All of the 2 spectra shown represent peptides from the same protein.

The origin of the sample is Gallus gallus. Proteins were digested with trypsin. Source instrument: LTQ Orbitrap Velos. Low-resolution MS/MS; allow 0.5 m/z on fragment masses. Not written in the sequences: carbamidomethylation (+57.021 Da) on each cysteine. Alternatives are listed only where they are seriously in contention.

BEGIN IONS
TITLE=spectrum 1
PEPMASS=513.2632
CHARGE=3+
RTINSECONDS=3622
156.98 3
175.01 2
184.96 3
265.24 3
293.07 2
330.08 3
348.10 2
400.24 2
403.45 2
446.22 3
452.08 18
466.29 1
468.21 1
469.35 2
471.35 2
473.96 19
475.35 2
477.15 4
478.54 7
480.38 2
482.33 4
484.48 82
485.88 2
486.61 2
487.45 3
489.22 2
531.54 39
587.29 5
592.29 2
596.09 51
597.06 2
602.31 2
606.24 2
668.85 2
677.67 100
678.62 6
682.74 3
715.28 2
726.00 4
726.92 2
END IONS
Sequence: SPYEDFNIQIRR, 0.99
Fragment matches:
175.01,y_1
473.96,y_7²⁺
531.54,y_8²⁺
596.09,y_9²⁺
677.67,y_10²⁺
452.08,y_10³⁺
726.00,y_11²⁺
484.48,y_11³⁺
184.96,b_2
348.10,b_3
477.15,b_4
330.08,b_3-H2O

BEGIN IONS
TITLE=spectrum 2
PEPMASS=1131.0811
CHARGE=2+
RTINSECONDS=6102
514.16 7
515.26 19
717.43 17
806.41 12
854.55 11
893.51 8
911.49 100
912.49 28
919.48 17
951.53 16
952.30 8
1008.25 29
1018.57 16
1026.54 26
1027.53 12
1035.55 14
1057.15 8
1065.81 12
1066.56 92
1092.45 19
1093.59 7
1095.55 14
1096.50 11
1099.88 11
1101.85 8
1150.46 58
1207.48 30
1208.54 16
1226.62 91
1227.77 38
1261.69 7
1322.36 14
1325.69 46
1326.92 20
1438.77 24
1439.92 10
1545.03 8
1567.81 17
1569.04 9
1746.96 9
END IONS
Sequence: VFLGNYELVLSDGHSDVIQR, 0.99
Fragment matches:
515.26,y_4
717.43,y_6
854.55,y_7
911.49,y_8
1026.54,y_9
1226.62,y_11
1325.69,y_12
1438.77,y_13
1567.81,y_14
951.53,y_17²⁺
1008.25,y_18²⁺
1035.55,b_9
1545.03,b_14
1746.96,b_16
893.51,y_8-H2O
1095.55,y_10-H2O
514.16,b_5-NH3
806.41,b_7-NH3
919.48,b_8-NH3
1018.57,b_9-NH3
912.49,y_8 iso1
1027.53,y_9 iso1
1227.77,y_11 iso1
1439.92,y_13 iso1

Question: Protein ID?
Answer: VWFD domain-containing protein (MUC5ACL, A0A8V0ZTK4).